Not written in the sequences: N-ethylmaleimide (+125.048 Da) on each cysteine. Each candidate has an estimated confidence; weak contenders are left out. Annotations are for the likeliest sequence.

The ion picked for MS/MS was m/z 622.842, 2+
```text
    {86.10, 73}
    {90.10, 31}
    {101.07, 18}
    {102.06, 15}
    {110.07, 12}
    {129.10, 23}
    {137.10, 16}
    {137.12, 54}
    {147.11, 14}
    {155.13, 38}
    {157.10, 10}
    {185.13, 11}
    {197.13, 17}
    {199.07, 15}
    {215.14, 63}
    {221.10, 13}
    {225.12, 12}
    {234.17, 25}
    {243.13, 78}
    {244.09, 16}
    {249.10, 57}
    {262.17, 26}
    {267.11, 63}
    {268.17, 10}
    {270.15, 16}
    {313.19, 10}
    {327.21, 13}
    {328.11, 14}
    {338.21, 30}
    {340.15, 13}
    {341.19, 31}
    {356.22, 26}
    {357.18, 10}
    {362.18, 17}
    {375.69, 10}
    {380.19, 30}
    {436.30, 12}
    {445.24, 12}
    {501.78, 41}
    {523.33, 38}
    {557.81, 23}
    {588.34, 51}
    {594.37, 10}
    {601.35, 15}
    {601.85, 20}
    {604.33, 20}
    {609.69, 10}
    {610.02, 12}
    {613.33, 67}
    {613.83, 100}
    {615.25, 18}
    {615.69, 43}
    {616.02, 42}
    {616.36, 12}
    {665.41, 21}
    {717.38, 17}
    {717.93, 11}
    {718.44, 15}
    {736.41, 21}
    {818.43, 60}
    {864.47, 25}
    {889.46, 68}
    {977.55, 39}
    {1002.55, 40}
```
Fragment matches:
* 147.11 = y1 +K
* 588.34 = y5
* 717.38 = y6 +E
* 818.43 = y7 +T
* 889.46 = y8 +A
* 445.24 = y8^2
* 1002.55 = y9 +L
* 501.78 = y9^2
* 243.13 = b2 +EL
* 356.22 = b3 +L
* 129.10 = y1-H2O
* 225.12 = b2-H2O
* 338.21 = b3-H2O
* 102.06 = a1
* 215.14 = a2
* 613.83 = precursor-H2O^2
* 313.19 = PSK internal
* 86.10 = immonium L/I
Shortlist:
- ELLATEPSKEK, probability 99%
PTMs: none
Calculated mass: 1243.6660 Da
Explained intensity: 41%
Bond coverage: 6 of 10
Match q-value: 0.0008
Protein match: Carboxylic ester hydrolase (alpha-Est7, Q9VIB5)
Organism: Drosophila melanogaster
Order taken from the database: E1-L2, P7-E10

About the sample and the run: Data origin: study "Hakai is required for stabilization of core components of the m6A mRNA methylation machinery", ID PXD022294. In terms of species, the sample is from Drosophila melanogaster. Experimental condition: strain: S2R+; material: cells; silac mix: Hakai knockdown (heavy) vs lacZ control knockdown (light), forward. The digestion used trypsin. The instrument was Q Exactive Plus, and the fragmentation method was HCD.